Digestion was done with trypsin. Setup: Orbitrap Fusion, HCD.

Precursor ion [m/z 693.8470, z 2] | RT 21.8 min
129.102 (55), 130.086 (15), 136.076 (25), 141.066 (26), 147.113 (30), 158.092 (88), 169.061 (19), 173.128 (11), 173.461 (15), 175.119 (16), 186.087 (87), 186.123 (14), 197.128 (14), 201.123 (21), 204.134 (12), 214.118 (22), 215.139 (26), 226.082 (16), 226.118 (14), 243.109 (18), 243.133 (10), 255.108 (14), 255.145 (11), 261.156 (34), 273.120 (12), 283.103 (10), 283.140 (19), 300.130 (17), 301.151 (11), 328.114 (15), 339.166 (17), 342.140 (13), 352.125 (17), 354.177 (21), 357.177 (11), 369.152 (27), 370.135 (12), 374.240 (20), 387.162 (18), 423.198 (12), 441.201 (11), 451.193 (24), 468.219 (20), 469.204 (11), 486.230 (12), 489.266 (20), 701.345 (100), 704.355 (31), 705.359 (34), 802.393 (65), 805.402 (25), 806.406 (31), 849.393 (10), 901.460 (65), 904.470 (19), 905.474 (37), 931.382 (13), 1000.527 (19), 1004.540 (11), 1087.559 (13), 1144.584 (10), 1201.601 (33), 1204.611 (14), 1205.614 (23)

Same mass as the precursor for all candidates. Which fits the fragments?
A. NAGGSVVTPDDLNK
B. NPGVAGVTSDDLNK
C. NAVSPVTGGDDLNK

A, i.e. NAGGSVVTPDDLNK. Number of matched b and y ions: 16 for A, 4 for B and 6 for C.

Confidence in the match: 0.99
Peak identities:
147.113	y1
261.156	y2
374.240	y3
489.266	y4
701.345	y6
802.393	y7
901.460	y8
1000.527	y9
1087.559	y10
1144.584	y11
1201.601	y12
186.087	b2
243.109	b3
300.130	b4
387.162	b5
486.230	b6
129.102	y1-H2O
130.086	y1-NH3
169.061	b2-NH3
226.082	b3-NH3
283.103	b4-NH3
369.152	b5-H2O
370.135	b5-NH3
468.219	b6-H2O
469.204	b6-NH3
158.092	a2
173.128	VT-CO internal
201.123	VT internal
273.120	AGGS internal
301.151	GGSV internal
328.114	PDD internal
441.201	PDDL internal